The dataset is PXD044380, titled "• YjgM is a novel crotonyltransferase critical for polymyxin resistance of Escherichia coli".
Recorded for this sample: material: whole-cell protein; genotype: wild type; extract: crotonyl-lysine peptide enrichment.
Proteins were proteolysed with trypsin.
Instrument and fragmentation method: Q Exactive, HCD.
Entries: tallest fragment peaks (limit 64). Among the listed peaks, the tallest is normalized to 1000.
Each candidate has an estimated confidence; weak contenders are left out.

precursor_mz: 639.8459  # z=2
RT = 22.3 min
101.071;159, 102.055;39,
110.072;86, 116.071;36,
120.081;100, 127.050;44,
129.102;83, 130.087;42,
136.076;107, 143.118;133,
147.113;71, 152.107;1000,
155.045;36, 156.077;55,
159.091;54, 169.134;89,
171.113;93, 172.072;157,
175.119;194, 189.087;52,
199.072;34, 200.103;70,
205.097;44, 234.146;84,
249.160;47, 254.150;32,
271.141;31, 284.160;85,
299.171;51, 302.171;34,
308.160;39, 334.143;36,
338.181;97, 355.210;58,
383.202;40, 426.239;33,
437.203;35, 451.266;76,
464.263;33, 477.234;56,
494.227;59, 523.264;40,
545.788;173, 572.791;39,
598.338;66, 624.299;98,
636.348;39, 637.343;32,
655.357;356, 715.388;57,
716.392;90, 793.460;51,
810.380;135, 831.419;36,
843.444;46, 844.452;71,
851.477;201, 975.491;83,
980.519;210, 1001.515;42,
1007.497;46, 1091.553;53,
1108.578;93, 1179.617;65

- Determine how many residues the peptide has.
  10 amino acid residues.

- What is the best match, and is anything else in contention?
  VAQEK(+68.03)GFLYR (99%)

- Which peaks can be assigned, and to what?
  101.071 imm. Q | 102.055 imm. E | 120.081 imm. F | 136.076 imm. Y | 143.118 a2 | 171.113 b2 | 175.119 y1 | 299.171 b3 | 338.181 y2 | 426.239 y6 2+ | 451.266 y3 | 545.788 y8-H2O 2+ | 598.338 y4 | 655.357 y5 | 851.477 y6 | 980.519 y7 | 1091.553 y8-NH3 | 1108.578 y8 | 1179.617 y9

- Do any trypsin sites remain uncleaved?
  No, none.

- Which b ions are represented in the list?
  b2 and b3.